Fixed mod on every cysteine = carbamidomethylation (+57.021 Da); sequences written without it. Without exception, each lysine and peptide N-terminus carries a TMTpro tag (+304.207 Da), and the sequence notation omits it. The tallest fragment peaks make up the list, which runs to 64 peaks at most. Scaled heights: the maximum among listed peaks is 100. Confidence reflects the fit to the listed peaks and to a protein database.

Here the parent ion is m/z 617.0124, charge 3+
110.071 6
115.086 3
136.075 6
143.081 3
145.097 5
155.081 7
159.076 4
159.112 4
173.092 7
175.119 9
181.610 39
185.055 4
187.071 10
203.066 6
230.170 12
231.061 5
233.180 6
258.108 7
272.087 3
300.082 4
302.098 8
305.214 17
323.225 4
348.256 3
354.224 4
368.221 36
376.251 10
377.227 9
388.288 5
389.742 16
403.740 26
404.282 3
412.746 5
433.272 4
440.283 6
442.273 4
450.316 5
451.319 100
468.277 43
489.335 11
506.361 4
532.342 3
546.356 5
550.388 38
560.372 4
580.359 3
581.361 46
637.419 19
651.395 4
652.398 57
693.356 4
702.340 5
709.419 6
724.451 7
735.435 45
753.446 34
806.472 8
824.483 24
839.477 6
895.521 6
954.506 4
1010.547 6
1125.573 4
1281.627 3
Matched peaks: {"451.319": "y1", "652.398": "b3", "581.361": "b2", "735.435": "b4-H2O", "468.277": "b1", "550.388": "y2", "753.446": "b4", "824.483": "b5", "637.419": "y3", "305.214": "intact tag", "187.071": "internal AD", "302.098": "internal ADD", "806.472": "b5-H2O", "724.451": "y4", "258.108": "internal AAD", "155.081": "internal AT-H2O", "173.092": "internal AT", "839.477": "y5", "895.521": "b6", "440.283": "a1", "203.066": "internal DS", "1010.547": "b7", "136.075": "imm Y", "231.061": "internal DD", "145.097": "internal AT-CO", "954.506": "y6", "185.055": "internal DS-H2O", "159.076": "internal AD-CO", "1125.573": "b8", "115.086": "internal AA-CO", "1281.627": "b10-H2O", "143.081": "internal AA"}
Match: YLATAADDSSVK
Posterior probability: 0.99
Modified residues: only the fixed ones
Molecular formula: C69[13C]14H135N15[15N]4O27
Intensity explained: 67%
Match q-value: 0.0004
Taxon: Homo sapiens

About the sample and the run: Biological source: Homo sapiens. Conditions of this sample: material: Merkel cell carcinoma cells. Cleavage enzyme: trypsin. Precursors were fragmented using HCD; instrument: Orbitrap Eclipse.